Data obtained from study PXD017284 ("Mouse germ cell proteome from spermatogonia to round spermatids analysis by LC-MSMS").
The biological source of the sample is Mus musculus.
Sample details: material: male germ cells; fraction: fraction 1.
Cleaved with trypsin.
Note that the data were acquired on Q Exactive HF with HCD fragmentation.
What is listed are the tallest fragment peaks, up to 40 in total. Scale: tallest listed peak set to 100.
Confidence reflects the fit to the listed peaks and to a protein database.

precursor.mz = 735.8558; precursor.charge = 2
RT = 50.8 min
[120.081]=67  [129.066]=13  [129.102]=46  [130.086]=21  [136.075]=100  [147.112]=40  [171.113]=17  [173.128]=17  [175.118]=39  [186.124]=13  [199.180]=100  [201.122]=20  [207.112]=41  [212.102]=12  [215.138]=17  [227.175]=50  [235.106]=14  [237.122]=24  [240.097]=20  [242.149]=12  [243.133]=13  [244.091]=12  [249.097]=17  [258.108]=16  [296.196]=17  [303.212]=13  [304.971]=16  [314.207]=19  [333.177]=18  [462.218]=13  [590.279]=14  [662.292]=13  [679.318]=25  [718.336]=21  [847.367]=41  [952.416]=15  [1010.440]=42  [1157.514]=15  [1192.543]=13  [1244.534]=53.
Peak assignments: 147.112 (y1 +K), 333.177 (y3 +GE), 462.218 (y4 +E), 590.279 (y5 +Q), 718.336 (y6 +Q), 847.367 (y7 +E), 1010.440 (y8 +Y), 1157.514 (y9 +F), 1244.534 (y10 +S), 679.318 (y11++ +L), 227.175 (b2 +LL), 314.207 (b3 +S), 129.102 (y1-H2O), 130.086 (y1-NH3), 296.196 (b3-H2O), 199.180 (a2), 173.128 (int LS-CO), 201.122 (int LS), 207.112 (int SF-CO), 235.106 (int SF), 240.097 (int EQ-H2O), 258.108 (int EQ), 120.081 (imm F), 136.075 (imm Y)
Top hit: LLSFYEQQEGEK (prob. 0.99)
Modifications: none
Bonds covered: 10 of 11
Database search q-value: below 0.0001
Protein: General transcription and DNA repair factor IIH helicase subunit XPD (Ercc2, O08811)
Position in protein: 90-101
Protein's organism: Mus musculus
Observed mass: 1469.697 Da